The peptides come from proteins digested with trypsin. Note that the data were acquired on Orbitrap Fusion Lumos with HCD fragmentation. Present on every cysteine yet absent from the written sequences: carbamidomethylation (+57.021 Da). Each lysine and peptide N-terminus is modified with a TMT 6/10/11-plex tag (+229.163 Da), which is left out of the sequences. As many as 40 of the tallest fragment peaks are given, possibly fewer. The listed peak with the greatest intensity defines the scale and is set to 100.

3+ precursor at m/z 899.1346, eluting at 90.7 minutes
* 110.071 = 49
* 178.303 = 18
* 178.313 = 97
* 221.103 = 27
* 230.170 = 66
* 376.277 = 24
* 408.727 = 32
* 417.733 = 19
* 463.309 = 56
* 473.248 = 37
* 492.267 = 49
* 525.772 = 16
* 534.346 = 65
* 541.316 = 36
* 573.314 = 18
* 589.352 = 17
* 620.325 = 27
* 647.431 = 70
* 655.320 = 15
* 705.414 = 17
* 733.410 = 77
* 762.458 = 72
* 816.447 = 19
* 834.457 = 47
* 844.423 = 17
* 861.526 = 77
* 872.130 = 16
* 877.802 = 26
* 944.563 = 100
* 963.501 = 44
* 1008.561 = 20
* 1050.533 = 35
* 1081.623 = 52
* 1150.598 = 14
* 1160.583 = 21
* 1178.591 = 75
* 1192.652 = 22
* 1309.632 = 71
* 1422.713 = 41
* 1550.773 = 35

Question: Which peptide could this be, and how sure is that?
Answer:
* FDAGLTESQMIQHM[Oxidation]VDLASK, probability 0.99

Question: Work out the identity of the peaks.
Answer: {"y1": 376.277, "y2": 463.309, "y3": 534.346, "y4": 647.431, "y5": 762.458, "y6": 861.526, "y7": 1008.561, "y8 2+": 573.314, "b2": 492.267, "b4": 620.325, "b5": 733.410, "b6": 834.457, "b7": 963.501, "b8": 1050.533, "b9": 1178.591, "b10": 1309.632, "b11": 1422.713, "b12": 1550.773, "b13 2+": 844.423, "y7-CH4SO": 944.563, "y8-CH4SO": 1081.623, "y8-CH4SO 2+": 541.316, "b6-H2O": 816.447, "a5": 705.414, "a9": 1150.598, "precursor-CH4SO 3+": 877.802, "imm. H": 110.071, "intact tag": 230.170}

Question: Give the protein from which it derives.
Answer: Glycine dehydrogenase (decarboxylating) 1, mitochondrial (GLDP1, Q94B78), residues 125 to 144 (shared; other genes: 1).

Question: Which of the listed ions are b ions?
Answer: b2, b4, b5, b6, b7, b8, b9, b10, b11, b12 and b13.

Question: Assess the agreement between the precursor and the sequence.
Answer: We calculate m/z 899.1327, so the error is +2.1 ppm.

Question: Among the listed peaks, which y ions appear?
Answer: y1, y2, y3, y4, y5, y6, y7 and y8.